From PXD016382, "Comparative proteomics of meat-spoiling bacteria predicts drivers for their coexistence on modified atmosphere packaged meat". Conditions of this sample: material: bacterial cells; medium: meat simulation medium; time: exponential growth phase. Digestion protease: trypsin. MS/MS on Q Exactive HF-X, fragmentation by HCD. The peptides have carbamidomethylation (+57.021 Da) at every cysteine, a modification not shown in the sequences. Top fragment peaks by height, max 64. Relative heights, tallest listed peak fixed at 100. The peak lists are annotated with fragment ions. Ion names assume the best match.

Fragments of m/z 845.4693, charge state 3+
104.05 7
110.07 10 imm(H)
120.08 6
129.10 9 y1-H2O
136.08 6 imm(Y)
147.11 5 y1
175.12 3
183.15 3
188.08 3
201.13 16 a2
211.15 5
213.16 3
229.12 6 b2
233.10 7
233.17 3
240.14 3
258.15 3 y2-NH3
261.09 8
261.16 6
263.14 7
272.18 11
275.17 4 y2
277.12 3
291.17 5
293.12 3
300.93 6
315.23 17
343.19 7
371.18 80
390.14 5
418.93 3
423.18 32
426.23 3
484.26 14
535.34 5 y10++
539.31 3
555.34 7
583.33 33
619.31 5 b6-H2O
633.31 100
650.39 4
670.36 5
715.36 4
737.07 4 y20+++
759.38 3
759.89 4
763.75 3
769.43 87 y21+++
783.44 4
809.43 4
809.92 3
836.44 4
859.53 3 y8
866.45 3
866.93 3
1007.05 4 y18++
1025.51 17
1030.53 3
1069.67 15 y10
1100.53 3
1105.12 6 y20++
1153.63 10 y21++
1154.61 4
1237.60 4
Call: DIPPVDENALYTHPLAVISTLQK, probability 90%
Modifications: none
Chemical formula: C115H184N28O36
Error: +17.1 ppm
Share of listed intensity explained: 30%
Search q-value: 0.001
Protein: Acetolactate synthase AlsS (alsS, A0AAW9KDF4)
Location: 355-377
Observed mass: 2533.386 Da
Order not shown by the fragments: D1-I2, P4-V5, D6-H13, P14-L15, A16-L21